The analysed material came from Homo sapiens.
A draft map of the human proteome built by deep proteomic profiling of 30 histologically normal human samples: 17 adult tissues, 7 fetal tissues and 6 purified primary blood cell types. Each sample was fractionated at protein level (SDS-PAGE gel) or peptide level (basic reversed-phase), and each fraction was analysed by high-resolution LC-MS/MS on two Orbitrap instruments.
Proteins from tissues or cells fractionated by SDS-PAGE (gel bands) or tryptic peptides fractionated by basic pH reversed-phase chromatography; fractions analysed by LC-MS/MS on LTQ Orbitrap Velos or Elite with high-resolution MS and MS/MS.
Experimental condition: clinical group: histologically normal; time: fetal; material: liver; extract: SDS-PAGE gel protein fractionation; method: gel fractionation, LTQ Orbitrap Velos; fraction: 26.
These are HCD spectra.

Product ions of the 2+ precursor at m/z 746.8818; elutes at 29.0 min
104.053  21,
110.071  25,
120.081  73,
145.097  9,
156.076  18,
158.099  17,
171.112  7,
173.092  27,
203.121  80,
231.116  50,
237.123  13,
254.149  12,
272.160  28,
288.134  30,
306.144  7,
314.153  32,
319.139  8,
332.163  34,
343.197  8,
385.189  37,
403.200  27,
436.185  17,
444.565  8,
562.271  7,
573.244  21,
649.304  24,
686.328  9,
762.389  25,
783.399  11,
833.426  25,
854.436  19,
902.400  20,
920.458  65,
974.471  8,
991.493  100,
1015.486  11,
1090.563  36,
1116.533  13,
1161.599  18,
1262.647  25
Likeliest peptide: MVTAVASALSSRYH
Match probability: 0.99
Modifications: none; Molecular formula: C64H105N19O20S; Calculated mass: 1491.7504 Da; Intensity explained: 74%; Source protein: Hemoglobin subunit gamma-1 (HBG1, P69891); Protein positions: 134-147; Protein's organism: Homo sapiens; Order not shown by the fragments: M1-V2, S11-R12
Explained peaks: 991.493 -> y9, 203.121 -> a2, 920.458 -> y8, 231.116 -> b2, 385.189 -> b4-H2O, 1090.563 -> y10, 332.163 -> b3, 314.153 -> b3-H2O, 272.160 -> internal-VTA, 173.092 -> internal-TA, 403.200 -> b4, 110.071 -> Imm-H, 833.426 -> y7, 1262.647 -> y12, 762.389 -> y6, 649.304 -> y5, 104.053 -> Imm-M, 1161.599 -> y11, 156.076 -> y1, 254.149 -> internal-VTA-H2O, 145.097 -> internal-TA-CO, 974.471 -> y9-NH3, 343.197 -> internal-TAVA, 319.139 -> y2, 562.271 -> y4, 171.112 -> internal-AV